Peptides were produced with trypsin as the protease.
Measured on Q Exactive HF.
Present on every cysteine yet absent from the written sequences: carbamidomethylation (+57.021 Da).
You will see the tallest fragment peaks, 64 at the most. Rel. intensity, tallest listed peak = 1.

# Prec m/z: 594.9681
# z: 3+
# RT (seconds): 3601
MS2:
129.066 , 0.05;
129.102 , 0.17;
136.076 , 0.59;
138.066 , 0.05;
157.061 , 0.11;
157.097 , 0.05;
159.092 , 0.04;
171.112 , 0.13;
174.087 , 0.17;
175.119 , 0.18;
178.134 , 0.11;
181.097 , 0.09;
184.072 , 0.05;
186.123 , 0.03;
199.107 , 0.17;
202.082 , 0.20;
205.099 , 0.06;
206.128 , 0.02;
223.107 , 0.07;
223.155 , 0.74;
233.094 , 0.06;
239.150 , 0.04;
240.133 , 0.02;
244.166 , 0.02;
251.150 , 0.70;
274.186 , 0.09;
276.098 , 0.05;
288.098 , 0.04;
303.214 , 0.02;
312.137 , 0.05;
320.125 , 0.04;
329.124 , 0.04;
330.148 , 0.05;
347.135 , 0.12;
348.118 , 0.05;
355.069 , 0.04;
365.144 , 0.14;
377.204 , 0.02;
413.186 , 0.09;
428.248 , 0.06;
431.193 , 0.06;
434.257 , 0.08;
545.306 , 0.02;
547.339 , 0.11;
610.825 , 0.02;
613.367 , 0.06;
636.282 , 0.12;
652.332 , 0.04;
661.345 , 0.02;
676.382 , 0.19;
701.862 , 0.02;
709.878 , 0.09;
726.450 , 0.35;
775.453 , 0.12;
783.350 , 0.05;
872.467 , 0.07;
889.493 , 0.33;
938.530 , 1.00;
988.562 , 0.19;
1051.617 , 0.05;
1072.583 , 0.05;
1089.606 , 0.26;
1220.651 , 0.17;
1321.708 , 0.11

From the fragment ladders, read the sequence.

The 3+ precursor at m/z 594.9681 corresponds to a neutral mass of 1781.882 Da.

y ladder (C-terminus first), start = water + proton (19.018):
y1 175.119: +156.101 = R
y2 303.214: +128.095 = K
y3 434.257: +131.043 = M
y4 547.339: +113.082 = L/I
y5 676.382: +129.043 = E
y6 775.453: +99.071 = V
y7 889.493: +114.040 = N
y8 988.562: +99.069 = V
y9 1089.606: +101.044 = T
y10 1220.651: +131.045 = M
y11 1321.708: +101.057 = T
Difference between MH+ and the last y ion: 461.18 = residues not identified by this step

For the b series, read from the N-terminus and start from a proton (1.007):
b2 202.082: +201.075 = maybe N + S; order not shown
b3 365.144: +163.062 = Y

Given the precursor mass, the b ion at 365.144 and the y ion at 1321.708 break bonds that are 97.05 apart: P

What the steps support is [gap 201.075]YPTMTVNVELMKR; they leave the rest open. Read L as L or I.

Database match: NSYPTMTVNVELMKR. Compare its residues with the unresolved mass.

NS accounts for the 201.075 gap (calc. 201.075).
The peptide's calculated mass is 1781.880 Da.

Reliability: 0.99
Ion assignments: y1 (175.119), y2 (303.214), y3 (434.257), y4 (547.339), y5 (676.382), y6 (775.453), y7 (889.493), y8 (988.562), y9 (1089.606), y9^2 (545.306), y10 (1220.651), y10^2 (610.825), y11 (1321.708), y11^2 (661.345), y12^2 (709.878), b2 (202.082), b3 (365.144), y7-17 (872.467), y9-17 (1072.583), b2-18 (184.072), b3-18 (347.135), b3-17 (348.118), a2 (174.087), int(PT-28) (171.112), int(PT-18) (181.097), int(PT) (199.107), int(TM-28) (205.099), int(TM) (233.094), int(PTM-18) (312.137), int(PTM) (330.148), Imm-Y (136.076)
Another precursor seems to contribute: HLPDLPLEVR, 2+, precursor 594.84. Ions: b2 (251.150), y2 (274.186), y5 (613.367), y6 (726.450), y8 (938.530), y9 (1051.617)